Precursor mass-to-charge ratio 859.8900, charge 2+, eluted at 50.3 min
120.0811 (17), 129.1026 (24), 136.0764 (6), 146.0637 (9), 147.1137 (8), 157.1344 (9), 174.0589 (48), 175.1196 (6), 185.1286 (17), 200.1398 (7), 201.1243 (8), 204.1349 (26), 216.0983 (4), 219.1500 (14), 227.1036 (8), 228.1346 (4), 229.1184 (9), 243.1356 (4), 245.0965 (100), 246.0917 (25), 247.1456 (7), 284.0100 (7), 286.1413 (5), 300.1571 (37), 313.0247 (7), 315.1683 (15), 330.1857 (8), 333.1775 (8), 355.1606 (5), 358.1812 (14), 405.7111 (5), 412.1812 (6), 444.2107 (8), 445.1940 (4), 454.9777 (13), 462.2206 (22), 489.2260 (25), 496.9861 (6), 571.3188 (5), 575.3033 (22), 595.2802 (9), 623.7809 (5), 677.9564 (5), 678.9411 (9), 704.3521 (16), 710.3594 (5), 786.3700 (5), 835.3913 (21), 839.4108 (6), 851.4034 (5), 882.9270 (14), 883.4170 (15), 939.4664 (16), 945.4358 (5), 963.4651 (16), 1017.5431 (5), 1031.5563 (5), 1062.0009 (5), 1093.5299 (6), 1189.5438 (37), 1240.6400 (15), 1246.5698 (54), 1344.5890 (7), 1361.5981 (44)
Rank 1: [Acetyl]-MALDGPEQMELEEGK - almost certain
Elemental formula: C71H115N17O28S2
Calculated monoisotopic mass: 1717.7539 Da
Intensity explained: 67%
Cleavages seen: 12 of 14
Source protein: 26S proteasome regulatory subunit 8 (PSMC5, P62195)
Observed mass: 1717.765 Da
Order not fixed by the main ion series: P6-Q8
Labelled peaks:
- y1-H2O, 129.10
- a1, 146.06
- y1, 147.11
- internal AL-CO, 157.13
- b1, 174.06
- internal AL, 185.13
- internal LD-CO, 201.12
- y2, 204.13
- internal PE, 227.10
- internal LD, 229.12
- internal EL, 243.14
- b2, 245.10
- internal LDG, 286.14
- internal ALD, 300.16
- y3-H2O, 315.17
- a3, 330.19
- y3, 333.18
- internal PEQ, 355.16
- b3, 358.18
- internal GPEQ, 412.18
- y4-H2O, 444.21
- y4-NH3, 445.19
- y4, 462.22
- y5, 575.30
- y10++, 595.28
- y11++, 623.78
- y6, 704.35
- y7, 835.39
- y8-H2O, 945.44
- y10, 1189.54
- y11, 1246.57
- y12, 1361.60

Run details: Source organism: Homo sapiens. The proteins underwent trypsin digestion. The technique used to fragment the peptides was HCD.